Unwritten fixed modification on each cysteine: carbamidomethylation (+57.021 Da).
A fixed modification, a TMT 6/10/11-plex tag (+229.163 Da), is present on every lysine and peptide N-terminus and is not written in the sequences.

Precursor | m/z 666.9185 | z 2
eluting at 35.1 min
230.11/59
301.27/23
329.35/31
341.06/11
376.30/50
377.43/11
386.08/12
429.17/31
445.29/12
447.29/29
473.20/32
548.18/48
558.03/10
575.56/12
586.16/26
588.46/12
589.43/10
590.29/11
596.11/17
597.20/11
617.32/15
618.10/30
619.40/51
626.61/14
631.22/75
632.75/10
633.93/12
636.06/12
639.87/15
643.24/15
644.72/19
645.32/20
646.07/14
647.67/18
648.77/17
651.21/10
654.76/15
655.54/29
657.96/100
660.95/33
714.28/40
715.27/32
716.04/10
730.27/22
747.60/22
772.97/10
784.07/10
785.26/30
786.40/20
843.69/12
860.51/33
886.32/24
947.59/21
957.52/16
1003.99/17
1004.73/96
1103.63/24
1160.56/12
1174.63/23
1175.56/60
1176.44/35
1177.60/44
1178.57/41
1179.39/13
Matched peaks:
376.30: y(1)
447.29: y(2)
548.18: y(3)
619.40: y(4)
747.60: y(5)
860.51: y(6)
947.59: y(7)
1004.73: y(8)
329.35: b(1)
386.08: b(2)
473.20: b(3)
586.16: b(4)
714.28: b(5)
785.26: b(6)
886.32: b(7)
957.52: b(8)
429.17: y(2)-H2O
301.27: a(1)
445.29: a(3)
657.96: precursor-H2O^2
377.43: y(1) M+1
Proposed peptide: VGSLQATAK [0.99]
Chemical formula: C53[13C]8H107N13[15N]2O17 | Calculated monoisotopic mass: 1331.8178 Da | Explained intensity: 45% | Bonds covered: 8 of 8 | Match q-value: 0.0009 | Protein match: Leucine-rich repeat-containing protein 7 (Lrrc7, Q80TE7) | Position in protein: 706-714 | Taxon: Mus musculus | Precursor neutral mass: 1331.822 Da

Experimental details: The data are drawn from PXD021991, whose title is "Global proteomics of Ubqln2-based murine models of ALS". The study's record names Homo sapiens and Mus musculus. Experimental condition: material: hippocampus; tmt channels: Ubqln2 knockout and wild type littermates mixed; method: TMT10-plex SPS-MS3, Orbitrap Fusion; fraction: 1. The proteins underwent trypsin digestion. The peptide ions were fragmented by CID. MS2 resolution: low (0.5 m/z tolerance).